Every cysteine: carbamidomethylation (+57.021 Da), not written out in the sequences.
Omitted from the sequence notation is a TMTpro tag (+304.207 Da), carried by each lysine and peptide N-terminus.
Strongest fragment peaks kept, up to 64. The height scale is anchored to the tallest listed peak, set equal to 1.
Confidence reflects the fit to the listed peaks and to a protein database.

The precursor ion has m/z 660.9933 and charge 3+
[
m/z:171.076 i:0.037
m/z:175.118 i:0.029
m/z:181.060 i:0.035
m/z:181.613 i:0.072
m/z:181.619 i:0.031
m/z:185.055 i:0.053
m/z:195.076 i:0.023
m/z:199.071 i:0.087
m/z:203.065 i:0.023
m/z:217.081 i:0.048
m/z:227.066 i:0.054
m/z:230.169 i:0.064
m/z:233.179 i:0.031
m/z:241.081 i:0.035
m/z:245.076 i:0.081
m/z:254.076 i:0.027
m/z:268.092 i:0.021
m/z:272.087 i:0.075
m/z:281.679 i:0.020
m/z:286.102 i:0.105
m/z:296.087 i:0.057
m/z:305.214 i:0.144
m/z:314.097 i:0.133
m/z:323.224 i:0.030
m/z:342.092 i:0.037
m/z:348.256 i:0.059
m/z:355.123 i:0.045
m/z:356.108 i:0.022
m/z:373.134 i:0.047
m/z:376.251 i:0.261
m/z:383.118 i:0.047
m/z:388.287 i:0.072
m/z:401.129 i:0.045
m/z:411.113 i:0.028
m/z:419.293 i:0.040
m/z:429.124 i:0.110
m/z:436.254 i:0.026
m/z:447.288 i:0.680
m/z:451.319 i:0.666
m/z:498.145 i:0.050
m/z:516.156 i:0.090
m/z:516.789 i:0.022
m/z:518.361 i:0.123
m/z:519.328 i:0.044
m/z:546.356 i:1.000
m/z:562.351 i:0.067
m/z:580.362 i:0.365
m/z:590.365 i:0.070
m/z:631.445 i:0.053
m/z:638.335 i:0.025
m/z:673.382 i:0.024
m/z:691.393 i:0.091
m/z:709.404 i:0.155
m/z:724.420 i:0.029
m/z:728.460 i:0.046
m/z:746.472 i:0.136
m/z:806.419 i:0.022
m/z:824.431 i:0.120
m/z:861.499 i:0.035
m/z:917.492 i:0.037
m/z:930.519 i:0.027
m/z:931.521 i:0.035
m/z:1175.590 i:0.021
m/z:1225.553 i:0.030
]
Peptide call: AAVLSDS(ph)EDEEK
Confidence in the match: 99%
Close rivals: none in contention
Mods: phosphorylation on S7; Chemical formula: C68[13C]14H136N15[15N]4O34P; Calculated monoisotopic mass: 1979.9586 Da; Mass error: -0.3 ppm; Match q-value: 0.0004; Neutral mass: 1979.958 Da; Residues whose order the peaks leave open: L4-S5, S7-E8
Interpreted peaks:
[
m/z:171.076 i:0.037 label:unknown
m/z:175.118 i:0.029 label:unknown
m/z:181.060 i:0.035 label:unknown
m/z:181.613 i:0.072 label:unknown
m/z:181.619 i:0.031 label:unknown
m/z:185.055 i:0.053 label:int(SD-H2O)
m/z:195.076 i:0.023 label:unknown
m/z:199.071 i:0.087 label:unknown
m/z:203.065 i:0.023 label:int(SD)
m/z:217.081 i:0.048 label:int(ED-CO)
m/z:227.066 i:0.054 label:int(ED-H2O)
m/z:230.169 i:0.064 label:unknown
m/z:233.179 i:0.031 label:unknown
m/z:241.081 i:0.035 label:unknown
m/z:245.076 i:0.081 label:int(ED)
m/z:254.076 i:0.027 label:unknown
m/z:268.092 i:0.021 label:unknown
m/z:272.087 i:0.075 label:unknown
m/z:281.679 i:0.020 label:y2-H2O 2+
m/z:286.102 i:0.105 label:unknown
m/z:296.087 i:0.057 label:unknown
m/z:305.214 i:0.144 label:cleaved tag
m/z:314.097 i:0.133 label:unknown
m/z:323.224 i:0.030 label:unknown
m/z:342.092 i:0.037 label:unknown
m/z:348.256 i:0.059 label:a1
m/z:355.123 i:0.045 label:unknown
m/z:356.108 i:0.022 label:unknown
m/z:373.134 i:0.047 label:unknown
m/z:376.251 i:0.261 label:b1
m/z:383.118 i:0.047 label:unknown
m/z:388.287 i:0.072 label:unknown
m/z:401.129 i:0.045 label:unknown
m/z:411.113 i:0.028 label:unknown
m/z:419.293 i:0.040 label:a2
m/z:429.124 i:0.110 label:unknown
m/z:436.254 i:0.026 label:unknown
m/z:447.288 i:0.680 label:b2
m/z:451.319 i:0.666 label:y1
m/z:498.145 i:0.050 label:unknown
m/z:516.156 i:0.090 label:unknown
m/z:516.789 i:0.022 label:unknown
m/z:518.361 i:0.123 label:a3
m/z:519.328 i:0.044 label:unknown
m/z:546.356 i:1.000 label:b3
m/z:562.351 i:0.067 label:y2-H2O
m/z:580.362 i:0.365 label:y2
m/z:590.365 i:0.070 label:unknown
m/z:631.445 i:0.053 label:unknown
m/z:638.335 i:0.025 label:unknown
m/z:673.382 i:0.024 label:unknown
m/z:691.393 i:0.091 label:y3-H2O
m/z:709.404 i:0.155 label:y3
m/z:724.420 i:0.029 label:unknown
m/z:728.460 i:0.046 label:b5-H2O
m/z:746.472 i:0.136 label:b5
m/z:806.419 i:0.022 label:y4-H2O
m/z:824.431 i:0.120 label:y4
m/z:861.499 i:0.035 label:b6
m/z:917.492 i:0.037 label:unknown
m/z:930.519 i:0.027 label:b7-H3PO4
m/z:931.521 i:0.035 label:unknown
m/z:1175.590 i:0.021 label:unknown
m/z:1225.553 i:0.030 label:unknown
]

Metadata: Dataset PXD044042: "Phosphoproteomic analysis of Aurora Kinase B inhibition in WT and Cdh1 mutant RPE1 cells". The sample was sourced from Homo sapiens. Sample conditions: strain: RPE1; material: cells; tmt mix: wild type and Cdh1 mutant, barasertib and untreated. Proteolytic enzyme: trypsin. The instrument was Orbitrap Eclipse, and the fragmentation method was HCD.